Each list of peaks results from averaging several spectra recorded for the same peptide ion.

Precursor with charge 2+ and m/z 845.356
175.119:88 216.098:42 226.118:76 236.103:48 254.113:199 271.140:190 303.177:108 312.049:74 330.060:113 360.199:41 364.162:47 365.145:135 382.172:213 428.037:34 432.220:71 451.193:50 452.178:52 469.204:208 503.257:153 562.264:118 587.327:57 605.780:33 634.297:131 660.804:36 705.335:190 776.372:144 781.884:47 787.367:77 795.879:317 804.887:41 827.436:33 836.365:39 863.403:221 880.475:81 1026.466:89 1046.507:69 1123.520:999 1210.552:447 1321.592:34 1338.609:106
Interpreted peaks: 175.119 y_1; 303.177 y_3; 360.199 y_4; 587.327 y_6; 836.365 precursor-H2O++
Peptide call: Q[-17.0265]MGN[+0.9840]SEVGH[+79.9663]VNLGAGR [85%]
Modifications: cyclisation to pyroglutamate on Q1, deamidation on N4 and phosphorylation on H9
Formula: C65H105N22O27PS
Calculated mass: 1688.6978 Da
Intensity explained: 6%
From protein: 2,3-bisphosphoglycerate-independent phosphoglycerate mutase (gpmI, P37689)
Protein positions: 60-75
Residues whose order the peaks leave open: Q1-V10, N11-L12, A14-G15

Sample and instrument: The biological source of the sample is Escherichia coli. These are HCD spectra.